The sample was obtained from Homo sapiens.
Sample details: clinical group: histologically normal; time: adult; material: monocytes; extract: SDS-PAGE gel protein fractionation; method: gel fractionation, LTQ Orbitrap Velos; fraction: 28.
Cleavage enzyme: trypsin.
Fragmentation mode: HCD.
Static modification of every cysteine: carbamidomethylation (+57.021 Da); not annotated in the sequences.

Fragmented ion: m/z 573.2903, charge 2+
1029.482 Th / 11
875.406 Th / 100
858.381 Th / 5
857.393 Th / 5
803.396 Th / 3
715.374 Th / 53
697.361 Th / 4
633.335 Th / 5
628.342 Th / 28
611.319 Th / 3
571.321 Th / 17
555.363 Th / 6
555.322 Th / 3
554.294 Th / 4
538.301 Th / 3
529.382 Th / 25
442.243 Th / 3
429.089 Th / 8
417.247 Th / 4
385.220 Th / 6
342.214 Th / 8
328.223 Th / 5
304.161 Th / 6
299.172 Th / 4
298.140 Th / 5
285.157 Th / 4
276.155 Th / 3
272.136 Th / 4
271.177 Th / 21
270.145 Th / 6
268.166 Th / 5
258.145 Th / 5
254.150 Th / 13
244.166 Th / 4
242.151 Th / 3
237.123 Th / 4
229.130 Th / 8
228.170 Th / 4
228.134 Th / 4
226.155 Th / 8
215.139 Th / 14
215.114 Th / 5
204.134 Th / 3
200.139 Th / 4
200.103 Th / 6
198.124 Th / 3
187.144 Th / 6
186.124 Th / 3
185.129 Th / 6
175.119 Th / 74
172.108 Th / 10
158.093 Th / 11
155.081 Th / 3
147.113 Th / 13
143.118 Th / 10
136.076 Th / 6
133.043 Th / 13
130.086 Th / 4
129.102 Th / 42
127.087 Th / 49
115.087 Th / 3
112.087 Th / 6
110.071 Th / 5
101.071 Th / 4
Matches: {"(carb)-VKCSGPGLER": "99%"}
Mods: carbamylation on the N-terminus; Explained intensity: 59%; From protein: Filamin-A (FLNA, P21333); Residues: 1163-1172; Species: Homo sapiens; Measured neutral mass: 1144.566 Da; Stretches of unproven order: V1-K2, P6-G7
Peaks accounted for: {"112.09": "Imm-R-NH3", "115.09": "a1", "127.09": "int GP-CO", "133.04": "Imm-C(cam)", "155.08": "int GP", "158.09": "y1-NH3", "175.12": "y1", "254.15": "b2-NH3", "268.17": "int PGL", "271.18": "b2", "304.16": "y2", "417.25": "y3", "554.29": "y5-NH3", "571.32": "y5", "611.32": "y6-NH3", "628.34": "y6", "697.36": "y7-H2O", "715.37": "y7", "857.39": "y8-H2O", "858.38": "y8-NH3", "875.41": "y8"}